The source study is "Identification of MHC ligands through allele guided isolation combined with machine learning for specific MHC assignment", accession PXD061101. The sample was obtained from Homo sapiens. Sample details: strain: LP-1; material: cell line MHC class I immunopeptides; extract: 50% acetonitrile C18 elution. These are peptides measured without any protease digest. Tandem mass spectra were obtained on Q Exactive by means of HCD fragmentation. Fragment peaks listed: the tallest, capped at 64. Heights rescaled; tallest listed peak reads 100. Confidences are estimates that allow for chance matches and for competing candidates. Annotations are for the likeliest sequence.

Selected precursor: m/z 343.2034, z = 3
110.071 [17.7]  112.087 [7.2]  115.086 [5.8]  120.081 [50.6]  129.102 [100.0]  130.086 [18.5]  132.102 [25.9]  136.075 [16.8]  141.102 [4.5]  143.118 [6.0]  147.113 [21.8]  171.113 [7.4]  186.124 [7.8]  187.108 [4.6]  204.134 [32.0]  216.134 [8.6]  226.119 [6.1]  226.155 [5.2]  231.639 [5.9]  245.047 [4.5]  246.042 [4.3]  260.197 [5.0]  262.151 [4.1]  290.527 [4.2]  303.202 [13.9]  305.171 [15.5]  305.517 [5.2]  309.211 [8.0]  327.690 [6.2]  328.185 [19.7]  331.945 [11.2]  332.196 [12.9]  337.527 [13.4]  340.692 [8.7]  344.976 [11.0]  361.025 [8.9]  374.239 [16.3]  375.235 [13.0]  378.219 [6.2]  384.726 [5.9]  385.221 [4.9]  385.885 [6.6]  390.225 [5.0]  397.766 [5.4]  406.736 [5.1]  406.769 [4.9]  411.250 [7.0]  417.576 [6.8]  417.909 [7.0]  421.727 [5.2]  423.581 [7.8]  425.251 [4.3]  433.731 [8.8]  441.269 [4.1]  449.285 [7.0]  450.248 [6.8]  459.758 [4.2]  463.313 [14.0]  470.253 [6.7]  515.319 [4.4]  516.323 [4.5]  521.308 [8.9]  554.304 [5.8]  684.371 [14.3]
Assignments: 147.113: y_1 +K, 204.134: y_2 +G, 303.202: y_3 +V, 374.239: y_4 +A, 521.308: y_5 +F, 684.371: y_6 +Y, 406.736: y_7++ +K, 450.248: y_8++ +S, 216.134: b_2 +KS, 129.102: y_1-H2O, 130.086: y_1-NH3, 186.124: y_2-H2O, 187.108: y_2-NH3, 337.527: precursor-NH3+++, 120.081: immonium F, 136.075: immonium Y
Proposed peptide: KSKYFAVGK 99%
Theoretical neutral mass: 1026.5862 Da
From protein: Methionine synthase (MTR, Q99707)
Species: Homo sapiens
Measured neutral mass: 1026.588 Da
Residues the ladder does not order: none